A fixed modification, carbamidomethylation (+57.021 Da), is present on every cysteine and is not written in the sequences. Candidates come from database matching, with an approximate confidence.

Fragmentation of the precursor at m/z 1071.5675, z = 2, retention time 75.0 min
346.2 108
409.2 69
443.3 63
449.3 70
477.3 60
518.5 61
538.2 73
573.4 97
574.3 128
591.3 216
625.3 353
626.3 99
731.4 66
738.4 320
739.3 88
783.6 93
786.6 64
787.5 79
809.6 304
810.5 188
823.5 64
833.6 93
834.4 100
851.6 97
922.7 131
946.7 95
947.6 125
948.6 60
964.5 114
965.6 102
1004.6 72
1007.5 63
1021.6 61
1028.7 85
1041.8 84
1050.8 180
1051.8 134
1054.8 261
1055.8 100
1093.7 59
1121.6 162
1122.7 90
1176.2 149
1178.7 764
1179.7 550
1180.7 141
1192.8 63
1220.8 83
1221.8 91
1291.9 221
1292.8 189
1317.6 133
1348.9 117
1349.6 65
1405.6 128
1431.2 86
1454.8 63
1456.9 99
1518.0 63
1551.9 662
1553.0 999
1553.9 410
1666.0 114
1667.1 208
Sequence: YSLLNPYLGAQLALSEAYR
Reliability: 99%
Mass error: +2.2 ppm
Bond coverage: 13 of 18
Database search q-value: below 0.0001
Precursor neutral mass: 2141.120 Da
Annotated peaks: 409.2 y3; 538.2 y4; 625.3 y5; 738.4 y6; 809.6 y7; 922.7 y8; 1050.8 y9; 1121.6 y10; 1178.7 y11; 1291.9 y12; 1454.8 y13; 1551.9 y14; 1666.0 y15; 477.3 b4; 591.3 b5; 851.6 b7; 964.5 b8; 1021.6 b9; 1220.8 b11; 1518.0 b14; 346.2 b3-18; 573.4 b5-18; 574.3 b5-17; 834.4 b7-17; 947.6 b8-17; 1004.6 b9-17; 449.3 a4; 823.5 a7; 1192.8 a11; 833.6 b7-18 or y15^2+; 946.7 b8-18 or y17^2+; 626.3 y5 isotope; 739.3 y6 isotope; 810.5 y7 isotope; 948.6 b8-17 isotope; 1051.8 y9 isotope; 1122.7 y10 isotope; 1179.7 y11 isotope; 1292.8 y12 isotope

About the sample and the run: The material is from Cutibacterium granulosum DSM 20700. The digest was prepared with trypsin. Acquisition details: instrument Orbitrap Fusion Lumos, fragmentation CID. Low-resolution MS/MS; allow 0.5 m/z on fragment masses.